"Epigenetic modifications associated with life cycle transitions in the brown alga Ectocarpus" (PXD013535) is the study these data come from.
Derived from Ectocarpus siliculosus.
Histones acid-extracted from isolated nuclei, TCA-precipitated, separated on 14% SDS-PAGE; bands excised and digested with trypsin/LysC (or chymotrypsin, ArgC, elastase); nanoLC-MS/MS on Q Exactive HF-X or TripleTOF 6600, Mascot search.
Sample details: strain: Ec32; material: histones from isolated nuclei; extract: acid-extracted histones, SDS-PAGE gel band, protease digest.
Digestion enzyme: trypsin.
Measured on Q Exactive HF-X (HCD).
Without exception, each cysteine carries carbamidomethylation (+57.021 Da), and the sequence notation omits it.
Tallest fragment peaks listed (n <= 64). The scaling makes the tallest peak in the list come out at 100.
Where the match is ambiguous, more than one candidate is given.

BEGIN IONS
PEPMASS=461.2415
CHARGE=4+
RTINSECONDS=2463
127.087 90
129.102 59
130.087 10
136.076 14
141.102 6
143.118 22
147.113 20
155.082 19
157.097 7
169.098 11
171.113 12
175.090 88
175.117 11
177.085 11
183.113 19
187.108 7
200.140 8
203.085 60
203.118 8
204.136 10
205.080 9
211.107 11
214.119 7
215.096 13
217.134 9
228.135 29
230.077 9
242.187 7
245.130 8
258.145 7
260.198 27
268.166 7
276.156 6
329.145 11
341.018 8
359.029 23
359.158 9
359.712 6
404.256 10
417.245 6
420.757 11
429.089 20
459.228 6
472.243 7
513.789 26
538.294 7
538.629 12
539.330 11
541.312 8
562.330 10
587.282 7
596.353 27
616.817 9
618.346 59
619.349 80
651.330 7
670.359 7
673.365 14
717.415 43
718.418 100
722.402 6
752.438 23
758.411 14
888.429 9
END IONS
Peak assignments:
147.113,y1+ +K
204.136,y2+ +G
404.256,y4+ +TV
541.312,y5+ +H
670.359,y6+ +E
888.429,y8+ +SM
587.282,y11++ +GEV
472.243,y13+++ +LK
214.119,b2+ +VN
329.145,b3+ +D
651.330,b12++
129.102,y1-H2O+
130.087,y1-NH3+
187.108,y2-NH3+
Proposed peptide: VNDVLKGEVSMEHTVGK (confidence 0.90)
Chemical formula: C78H132N22O27S | Theoretical neutral mass: 1840.9353 Da | Protein's organism: Ectocarpus siliculosus | Observed mass: 1840.937 Da